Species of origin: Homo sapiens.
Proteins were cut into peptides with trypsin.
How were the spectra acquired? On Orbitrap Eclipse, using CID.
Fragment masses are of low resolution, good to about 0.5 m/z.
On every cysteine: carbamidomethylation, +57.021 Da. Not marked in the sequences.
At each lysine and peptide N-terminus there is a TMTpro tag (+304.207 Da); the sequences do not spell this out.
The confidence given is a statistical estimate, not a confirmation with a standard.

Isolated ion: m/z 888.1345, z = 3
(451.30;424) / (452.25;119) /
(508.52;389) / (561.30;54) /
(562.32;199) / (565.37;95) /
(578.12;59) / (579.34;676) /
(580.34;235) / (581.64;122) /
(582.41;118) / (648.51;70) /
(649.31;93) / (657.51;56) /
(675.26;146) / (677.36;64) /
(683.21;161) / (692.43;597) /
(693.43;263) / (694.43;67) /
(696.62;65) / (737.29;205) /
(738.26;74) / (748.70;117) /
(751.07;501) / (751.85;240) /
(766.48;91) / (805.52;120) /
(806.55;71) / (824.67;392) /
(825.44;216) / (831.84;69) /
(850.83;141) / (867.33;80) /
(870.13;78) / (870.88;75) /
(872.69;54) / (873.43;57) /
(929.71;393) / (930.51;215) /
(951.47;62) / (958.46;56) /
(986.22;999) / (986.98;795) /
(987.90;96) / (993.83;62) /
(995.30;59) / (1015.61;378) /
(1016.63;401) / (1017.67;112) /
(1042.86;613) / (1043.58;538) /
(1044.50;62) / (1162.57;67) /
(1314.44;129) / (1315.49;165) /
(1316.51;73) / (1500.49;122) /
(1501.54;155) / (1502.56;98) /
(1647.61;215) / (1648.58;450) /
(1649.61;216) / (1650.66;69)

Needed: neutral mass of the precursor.
2661.382 Da, i.e. (m/z − 1.00728) × 3.

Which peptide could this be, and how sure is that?
DMWPDDSYWFPLLLQK
Assignment confidence: high, 99%

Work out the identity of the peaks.
y1 at 451.30; y2 at 579.34; y3 at 692.43; y4 at 805.52; y6 at 1015.61; y6²⁺ at 508.52; y7 at 1162.57; b3 at 737.29; b8 at 1314.44; b9 at 1500.49; b9²⁺ at 751.07; b10 at 1647.61; b10²⁺ at 824.67; b11²⁺ at 872.69; b12²⁺ at 929.71; b13²⁺ at 986.22; b14²⁺ at 1042.86; y2-H2O at 561.30; y2-NH3 at 562.32; y8²⁺ or y3-NH3 at 675.26; y1 isotope at 452.25; y2 isotope at 580.34; y3 isotope at 693.43; b3 isotope at 738.26; y4 isotope at 806.55

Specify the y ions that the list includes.
y1, y2, y3, y4, y6 and y7.